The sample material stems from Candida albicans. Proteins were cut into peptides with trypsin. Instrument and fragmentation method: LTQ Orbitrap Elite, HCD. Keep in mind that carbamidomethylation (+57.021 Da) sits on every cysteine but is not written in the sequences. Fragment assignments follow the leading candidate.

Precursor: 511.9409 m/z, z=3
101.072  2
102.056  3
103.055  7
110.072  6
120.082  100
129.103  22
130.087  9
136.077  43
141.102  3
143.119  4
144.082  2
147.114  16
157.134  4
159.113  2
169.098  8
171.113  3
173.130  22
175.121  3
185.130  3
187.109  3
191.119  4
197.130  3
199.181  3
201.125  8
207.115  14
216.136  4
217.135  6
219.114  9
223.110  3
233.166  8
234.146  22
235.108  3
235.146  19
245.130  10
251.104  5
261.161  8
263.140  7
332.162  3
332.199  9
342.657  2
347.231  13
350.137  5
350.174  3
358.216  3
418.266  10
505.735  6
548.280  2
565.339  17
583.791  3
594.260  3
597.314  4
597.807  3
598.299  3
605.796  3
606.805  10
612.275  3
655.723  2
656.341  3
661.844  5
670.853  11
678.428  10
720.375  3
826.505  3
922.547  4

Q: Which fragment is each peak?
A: 120.082 [imm F]; 129.103 [y1-18]; 130.087 [y1-17]; 136.077 [imm Y]; 147.114 [y1]; 157.134 [internal-AL-28]; 185.130 [internal-AL]; 191.119 [internal-FA-28]; 201.125 [y4-17(2+)]; 207.115 [internal-SF-28]; 216.136 [y2-18]; 219.114 [internal-FA]; 223.110 [internal-YS-28]; 233.166 [internal-FI-28]; 234.146 [y2]; 235.108 [internal-SF]; 235.146 [a2]; 245.130 [b2-18]; 251.104 [internal-YS]; 261.161 [internal-FI]; 263.140 [b2]; 332.162 [b3-18]; 332.199 [internal-IFA]; 347.231 [y3]; 350.137 [internal-SFD]; 350.174 [b3]; 358.216 [internal-PFI]; 418.266 [y4]; 565.339 [y5]; 594.260 [b5-18]; 612.275 [b5]; 678.428 [y6]; 922.547 [y8]

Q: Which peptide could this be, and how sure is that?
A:
  VYSFDPFIFALSK (99%)

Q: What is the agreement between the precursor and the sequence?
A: The calculated value is m/z 511.9378, and the resulting error is +6.1 ppm.